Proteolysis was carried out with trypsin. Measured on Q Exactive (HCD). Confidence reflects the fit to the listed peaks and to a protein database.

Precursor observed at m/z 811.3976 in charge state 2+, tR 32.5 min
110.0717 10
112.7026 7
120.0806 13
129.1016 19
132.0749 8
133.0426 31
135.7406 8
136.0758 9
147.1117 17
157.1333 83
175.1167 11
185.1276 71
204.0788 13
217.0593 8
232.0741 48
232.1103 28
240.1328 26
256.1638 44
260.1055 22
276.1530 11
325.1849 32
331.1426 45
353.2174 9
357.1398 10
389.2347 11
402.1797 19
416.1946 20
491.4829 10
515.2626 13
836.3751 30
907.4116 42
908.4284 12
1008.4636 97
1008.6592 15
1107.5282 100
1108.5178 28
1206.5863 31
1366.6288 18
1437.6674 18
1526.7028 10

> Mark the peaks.
147.1117 -> y1 | 276.1530 -> y2 | 389.2347 -> y3 | 836.3751 -> y7 | 907.4116 -> y8 | 1008.4636 -> y9 | 1107.5282 -> y10 | 1206.5863 -> y11 | 1366.6288 -> y12 | 1437.6674 -> y13 | 185.1276 -> b2 | 256.1638 -> b3 | 416.1946 -> b4 | 515.2626 -> b5 | 129.1016 -> y1-18 | 157.1333 -> a2 | 204.0788 -> internal AC(+57.02)-28 | 232.0741 -> internal AC(+57.02) | 232.1103 -> internal C(+57.02)V-28 | 260.1055 -> internal C(+57.02)V | 331.1426 -> internal AC(+57.02)V | 133.0426 -> immonium C(cam)

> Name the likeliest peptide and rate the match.
AIAC(+57.02)VVTAC(+57.02)SAELEK, 0.99

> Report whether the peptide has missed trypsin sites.
It has none.

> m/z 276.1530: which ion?
The m/z 276.1530 peak is y2, meaning the last 2 residues (EK), charge 1+.